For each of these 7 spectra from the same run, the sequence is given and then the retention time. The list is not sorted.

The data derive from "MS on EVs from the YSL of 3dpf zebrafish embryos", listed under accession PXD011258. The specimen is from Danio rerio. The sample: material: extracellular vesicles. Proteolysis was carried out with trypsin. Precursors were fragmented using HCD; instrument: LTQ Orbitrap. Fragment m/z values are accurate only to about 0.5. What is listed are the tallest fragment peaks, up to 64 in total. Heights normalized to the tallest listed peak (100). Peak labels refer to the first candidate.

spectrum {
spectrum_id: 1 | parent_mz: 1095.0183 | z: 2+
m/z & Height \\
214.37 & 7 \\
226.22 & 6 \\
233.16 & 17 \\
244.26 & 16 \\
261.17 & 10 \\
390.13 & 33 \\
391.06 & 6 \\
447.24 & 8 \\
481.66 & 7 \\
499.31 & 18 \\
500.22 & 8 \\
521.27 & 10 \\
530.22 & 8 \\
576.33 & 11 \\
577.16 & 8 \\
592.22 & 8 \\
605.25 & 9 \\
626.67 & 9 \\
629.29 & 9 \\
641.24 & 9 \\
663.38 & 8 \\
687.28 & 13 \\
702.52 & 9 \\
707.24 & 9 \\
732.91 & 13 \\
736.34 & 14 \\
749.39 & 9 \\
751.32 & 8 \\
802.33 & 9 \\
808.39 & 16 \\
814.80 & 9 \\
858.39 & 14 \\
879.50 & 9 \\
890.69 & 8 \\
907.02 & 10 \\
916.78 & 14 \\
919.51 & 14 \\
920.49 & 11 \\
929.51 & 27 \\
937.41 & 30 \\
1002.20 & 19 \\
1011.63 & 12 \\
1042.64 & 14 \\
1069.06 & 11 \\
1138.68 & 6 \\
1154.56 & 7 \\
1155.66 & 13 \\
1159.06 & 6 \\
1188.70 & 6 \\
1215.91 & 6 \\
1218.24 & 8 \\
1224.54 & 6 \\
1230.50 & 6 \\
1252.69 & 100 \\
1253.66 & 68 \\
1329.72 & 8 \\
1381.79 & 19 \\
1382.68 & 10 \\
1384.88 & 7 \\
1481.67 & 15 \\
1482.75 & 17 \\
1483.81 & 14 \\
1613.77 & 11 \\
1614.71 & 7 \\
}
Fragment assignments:
* 244.26 = y2
* 499.31 = y5
* 858.39 = y8
* 929.51 = y9
* 1042.64 = y10
* 1155.66 = y11
* 1252.69 = y12
* 1381.79 = y13
* 1482.75 = y14
* 1613.77 = y15
* 1002.20 = y18^2
* 447.24 = b4
* 576.33 = b5
* 707.24 = b6
* 808.39 = b7
* 937.41 = b8
* 226.22 = y2-18
* 1138.68 = y11-17
* 732.91 = y14-18^2
* 919.51 = b8-18
* 1253.66 = y12 iso1
* 1382.68 = y13 iso1
* 1483.81 = y14 iso1
* 1614.71 = y15 iso1
Suggested sequence: GEPYEMTEPIIATEEPASPK
ID confidence: 99%
Eluted at 83.6 min

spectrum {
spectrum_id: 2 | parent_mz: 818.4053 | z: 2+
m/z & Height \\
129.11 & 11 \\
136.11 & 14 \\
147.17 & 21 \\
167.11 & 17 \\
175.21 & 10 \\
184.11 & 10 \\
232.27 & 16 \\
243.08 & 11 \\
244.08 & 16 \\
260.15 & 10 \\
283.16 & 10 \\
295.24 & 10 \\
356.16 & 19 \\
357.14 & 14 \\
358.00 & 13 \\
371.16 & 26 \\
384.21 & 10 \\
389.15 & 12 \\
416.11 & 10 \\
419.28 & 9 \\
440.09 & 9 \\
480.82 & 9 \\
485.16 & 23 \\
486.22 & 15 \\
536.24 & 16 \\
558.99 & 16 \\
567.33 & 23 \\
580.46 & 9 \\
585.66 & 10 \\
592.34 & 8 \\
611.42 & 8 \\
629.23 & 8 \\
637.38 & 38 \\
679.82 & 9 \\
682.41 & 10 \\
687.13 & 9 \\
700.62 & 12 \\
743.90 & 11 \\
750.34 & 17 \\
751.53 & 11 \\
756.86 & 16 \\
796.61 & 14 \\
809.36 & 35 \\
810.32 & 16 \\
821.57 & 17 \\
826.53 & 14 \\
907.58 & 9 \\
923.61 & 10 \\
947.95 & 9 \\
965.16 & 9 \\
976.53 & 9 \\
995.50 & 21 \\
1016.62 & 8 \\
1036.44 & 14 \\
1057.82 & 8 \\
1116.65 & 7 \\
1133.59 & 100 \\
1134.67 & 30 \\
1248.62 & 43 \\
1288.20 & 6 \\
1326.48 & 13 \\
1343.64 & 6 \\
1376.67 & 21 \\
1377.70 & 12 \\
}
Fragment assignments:
* 147.17 = y1
* 389.15 = y3
* 536.24 = y4
* 637.38 = y5
* 750.34 = y6
* 821.57 = y7
* 1036.44 = y9
* 1133.59 = y10
* 567.33 = y10^2
* 1248.62 = y11
* 1376.67 = y12
* 260.15 = b2
* 129.11 = y1-18
* 1116.65 = y10-17
* 243.08 = b2-17
* 485.16 = b4-18
* 1343.64 = b12-17
* 371.16 = b3-17 or y3-18
* 809.36 = precursor-18^2
* 751.53 = y6 iso1
* 1134.67 = y10 iso1
* 1377.70 = y12 iso1
Suggested sequence: QMQDPNTAITFLEK
ID confidence: 99%
Eluted at 85.3 min

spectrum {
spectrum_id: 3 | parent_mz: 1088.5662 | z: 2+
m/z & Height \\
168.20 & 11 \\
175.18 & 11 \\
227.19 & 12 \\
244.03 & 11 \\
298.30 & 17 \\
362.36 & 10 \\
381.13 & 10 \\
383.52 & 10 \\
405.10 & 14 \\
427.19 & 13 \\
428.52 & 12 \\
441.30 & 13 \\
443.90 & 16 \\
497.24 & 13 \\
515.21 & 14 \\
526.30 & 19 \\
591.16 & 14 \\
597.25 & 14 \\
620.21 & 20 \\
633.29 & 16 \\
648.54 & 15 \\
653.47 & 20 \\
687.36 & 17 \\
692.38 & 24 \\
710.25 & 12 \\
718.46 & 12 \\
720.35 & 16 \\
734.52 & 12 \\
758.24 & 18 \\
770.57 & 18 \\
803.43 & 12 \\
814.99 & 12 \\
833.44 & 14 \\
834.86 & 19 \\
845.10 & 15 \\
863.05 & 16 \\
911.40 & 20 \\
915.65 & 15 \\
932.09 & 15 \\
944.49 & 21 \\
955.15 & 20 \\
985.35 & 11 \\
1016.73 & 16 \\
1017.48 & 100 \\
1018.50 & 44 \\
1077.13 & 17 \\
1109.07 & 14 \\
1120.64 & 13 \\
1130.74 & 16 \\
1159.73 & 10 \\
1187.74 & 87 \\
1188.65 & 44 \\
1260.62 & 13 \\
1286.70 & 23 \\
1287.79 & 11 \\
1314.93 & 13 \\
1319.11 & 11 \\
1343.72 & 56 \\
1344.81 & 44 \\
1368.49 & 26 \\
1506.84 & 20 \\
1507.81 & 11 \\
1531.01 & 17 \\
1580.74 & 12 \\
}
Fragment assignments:
* 692.38 = y6
* 1017.48 = y9
* 1130.74 = y10
* 1187.74 = y11
* 1286.70 = y12
* 1343.72 = y13
* 1506.84 = y14
* 227.19 = b2
* 298.30 = b3
* 427.19 = b4
* 833.44 = b7
* 1159.73 = b11
* 803.43 = y7-18
* 653.47 = b6-17
* 1018.50 = y9 iso1
* 1188.65 = y11 iso1
* 1287.79 = y12 iso1
* 1344.81 = y13 iso1
* 1507.81 = y14 iso1
Suggested sequence: ILAENEYGVGLPVETMEAIK
ID confidence: 99%
Eluted at 110.7 min

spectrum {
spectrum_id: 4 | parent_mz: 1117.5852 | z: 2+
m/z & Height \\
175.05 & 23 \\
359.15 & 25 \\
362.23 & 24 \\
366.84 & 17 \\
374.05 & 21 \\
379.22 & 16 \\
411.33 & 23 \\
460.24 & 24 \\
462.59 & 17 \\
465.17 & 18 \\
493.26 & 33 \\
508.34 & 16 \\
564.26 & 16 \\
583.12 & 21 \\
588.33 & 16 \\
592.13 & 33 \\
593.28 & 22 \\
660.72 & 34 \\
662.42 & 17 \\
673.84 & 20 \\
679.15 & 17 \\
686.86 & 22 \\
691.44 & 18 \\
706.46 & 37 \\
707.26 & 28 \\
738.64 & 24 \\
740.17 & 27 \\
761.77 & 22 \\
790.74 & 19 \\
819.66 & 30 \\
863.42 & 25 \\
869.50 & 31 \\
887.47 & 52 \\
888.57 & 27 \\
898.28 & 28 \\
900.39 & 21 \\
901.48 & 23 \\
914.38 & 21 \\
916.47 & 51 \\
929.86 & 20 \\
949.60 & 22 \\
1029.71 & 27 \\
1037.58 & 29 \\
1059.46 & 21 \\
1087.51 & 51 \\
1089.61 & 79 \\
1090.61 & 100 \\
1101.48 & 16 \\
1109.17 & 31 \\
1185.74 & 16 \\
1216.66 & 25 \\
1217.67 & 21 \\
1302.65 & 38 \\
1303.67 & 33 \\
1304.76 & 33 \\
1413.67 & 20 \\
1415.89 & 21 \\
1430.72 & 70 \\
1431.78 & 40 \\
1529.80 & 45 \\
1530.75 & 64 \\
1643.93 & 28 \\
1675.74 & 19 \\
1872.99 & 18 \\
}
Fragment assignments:
* 175.05 = y1
* 359.15 = y3
* 460.24 = y4
* 887.47 = y8
* 1087.51 = y10
* 1302.65 = y12
* 1430.72 = y13
* 1529.80 = y14
* 592.13 = b5
* 1675.74 = b15
* 869.50 = y8-18
* 1413.67 = y13-17
* 411.33 = b4-18
* 914.38 = b8-18
* 564.26 = a5
* 888.57 = y8 iso1
* 1303.67 = y12 iso1
* 1431.78 = y13 iso1
Suggested sequence: VIDTYIVQSQAEAQEVTIAR
ID confidence: 99%
Eluted at 87.8 min

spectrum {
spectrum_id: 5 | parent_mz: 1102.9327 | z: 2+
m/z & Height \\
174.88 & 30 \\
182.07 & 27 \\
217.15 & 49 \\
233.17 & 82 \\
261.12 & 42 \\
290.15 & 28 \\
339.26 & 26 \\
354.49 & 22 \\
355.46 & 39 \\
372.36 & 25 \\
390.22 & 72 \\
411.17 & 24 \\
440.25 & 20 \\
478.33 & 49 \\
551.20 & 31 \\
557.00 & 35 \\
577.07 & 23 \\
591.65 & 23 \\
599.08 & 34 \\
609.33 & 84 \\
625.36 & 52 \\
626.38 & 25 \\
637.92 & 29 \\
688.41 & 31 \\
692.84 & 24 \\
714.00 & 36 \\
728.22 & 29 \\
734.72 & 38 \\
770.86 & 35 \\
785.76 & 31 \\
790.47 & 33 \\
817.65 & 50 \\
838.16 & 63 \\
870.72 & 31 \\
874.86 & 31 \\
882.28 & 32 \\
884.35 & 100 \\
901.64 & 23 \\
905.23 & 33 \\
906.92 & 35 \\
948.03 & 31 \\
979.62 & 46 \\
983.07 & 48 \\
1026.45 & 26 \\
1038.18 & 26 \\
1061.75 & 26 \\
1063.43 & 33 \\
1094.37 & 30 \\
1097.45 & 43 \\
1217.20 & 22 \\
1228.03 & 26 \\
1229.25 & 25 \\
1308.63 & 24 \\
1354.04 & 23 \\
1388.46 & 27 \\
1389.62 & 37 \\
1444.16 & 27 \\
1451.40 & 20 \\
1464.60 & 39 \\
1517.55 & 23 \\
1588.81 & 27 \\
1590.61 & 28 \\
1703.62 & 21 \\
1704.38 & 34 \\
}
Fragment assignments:
* 290.15 = y2
* 478.33 = y4
* 609.33 = y5
* 884.35 = y7
* 1097.45 = y9
* 1388.46 = y11
* 1517.55 = y12
* 261.12 = b2
* 390.22 = b3
* 688.41 = b6
* 1464.60 = b12-17
* 233.17 = a2
Suggested sequence: M[Oxidation]IEINAEC[Carbamidomethyl]MNVC[Carbamidomethyl]DMGMDR
ID confidence: 99%
Eluted at 88.4 min

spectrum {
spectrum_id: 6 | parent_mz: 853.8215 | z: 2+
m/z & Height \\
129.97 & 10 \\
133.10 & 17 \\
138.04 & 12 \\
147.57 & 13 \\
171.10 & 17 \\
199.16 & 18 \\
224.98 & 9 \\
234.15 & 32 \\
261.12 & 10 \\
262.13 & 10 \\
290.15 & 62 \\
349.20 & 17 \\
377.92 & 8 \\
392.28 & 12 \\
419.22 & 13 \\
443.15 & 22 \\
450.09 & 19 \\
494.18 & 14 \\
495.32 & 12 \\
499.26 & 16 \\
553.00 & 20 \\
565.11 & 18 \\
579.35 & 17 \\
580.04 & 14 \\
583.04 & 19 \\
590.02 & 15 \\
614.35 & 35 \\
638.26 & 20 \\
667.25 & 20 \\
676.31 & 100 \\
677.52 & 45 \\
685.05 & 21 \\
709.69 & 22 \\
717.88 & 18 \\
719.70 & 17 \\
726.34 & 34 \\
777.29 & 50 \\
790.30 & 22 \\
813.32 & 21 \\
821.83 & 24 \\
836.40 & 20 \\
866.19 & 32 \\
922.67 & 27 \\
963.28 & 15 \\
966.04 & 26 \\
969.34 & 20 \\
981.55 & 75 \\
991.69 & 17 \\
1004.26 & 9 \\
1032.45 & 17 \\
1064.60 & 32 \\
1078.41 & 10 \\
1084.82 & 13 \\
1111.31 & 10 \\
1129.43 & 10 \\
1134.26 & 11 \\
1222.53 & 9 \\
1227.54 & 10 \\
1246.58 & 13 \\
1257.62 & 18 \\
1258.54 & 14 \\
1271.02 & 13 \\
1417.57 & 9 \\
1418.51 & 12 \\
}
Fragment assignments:
* 234.15 = y2
* 349.20 = y3
* 579.35 = y5
* 676.31 = y6
* 777.29 = y7
* 981.55 = y9
* 1257.62 = y11
* 1417.57 = y12
* 290.15 = b2
* 450.09 = b3
* 726.34 = b5
* 133.10 = a1
* 262.13 = a2
* 1258.54 = y11 iso1
Suggested sequence: C[Carbamidomethyl]EC[Carbamidomethyl]EM[Oxidation]GFTPTEDSK
ID confidence: 99%
Eluted at 32.8 min

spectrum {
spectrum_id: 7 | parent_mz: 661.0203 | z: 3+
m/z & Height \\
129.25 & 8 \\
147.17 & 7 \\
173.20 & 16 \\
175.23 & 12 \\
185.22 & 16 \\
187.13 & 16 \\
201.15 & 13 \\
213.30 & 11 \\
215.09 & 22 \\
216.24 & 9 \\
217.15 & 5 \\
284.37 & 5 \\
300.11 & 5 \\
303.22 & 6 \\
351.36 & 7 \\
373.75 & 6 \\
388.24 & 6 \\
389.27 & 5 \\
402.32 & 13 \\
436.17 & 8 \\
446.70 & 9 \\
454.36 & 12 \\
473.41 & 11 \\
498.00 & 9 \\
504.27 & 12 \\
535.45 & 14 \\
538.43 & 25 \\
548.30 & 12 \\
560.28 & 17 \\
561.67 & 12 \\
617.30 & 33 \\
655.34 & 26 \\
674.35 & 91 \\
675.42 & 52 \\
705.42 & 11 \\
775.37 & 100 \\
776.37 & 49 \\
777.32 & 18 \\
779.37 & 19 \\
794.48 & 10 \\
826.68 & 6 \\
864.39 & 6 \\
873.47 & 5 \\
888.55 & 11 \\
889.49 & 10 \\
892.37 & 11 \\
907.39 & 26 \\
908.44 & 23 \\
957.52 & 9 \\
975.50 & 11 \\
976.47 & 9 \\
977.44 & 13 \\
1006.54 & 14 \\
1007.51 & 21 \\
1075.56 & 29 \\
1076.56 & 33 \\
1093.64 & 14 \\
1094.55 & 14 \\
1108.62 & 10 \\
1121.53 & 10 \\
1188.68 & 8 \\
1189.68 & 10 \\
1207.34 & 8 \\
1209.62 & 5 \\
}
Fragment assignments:
* 175.23 = y1
* 303.22 = y2
* 402.32 = y3
* 473.41 = y4
* 560.28 = y5
* 617.30 = y6
* 674.35 = y7
* 775.37 = y8
* 388.24 = y8^2
* 888.55 = y9
* 975.50 = y10
* 1189.68 = y12
* 213.30 = b2
* 284.37 = b3
* 705.42 = b7
* 907.39 = b9
* 454.36 = b9^2
* 1006.54 = b10
* 504.27 = b10^2
* 1093.64 = b11
* 957.52 = y10-18
* 1075.56 = b11-18
* 1188.68 = b12-18
* 185.22 = a2
* 655.34 = precursor-18^3
* 675.42 = y7 iso1
* 776.37 = y8 iso1
Suggested sequence: LVANHVASDVSLTGGSAVQR
ID confidence: 99%
Eluted at 56.7 min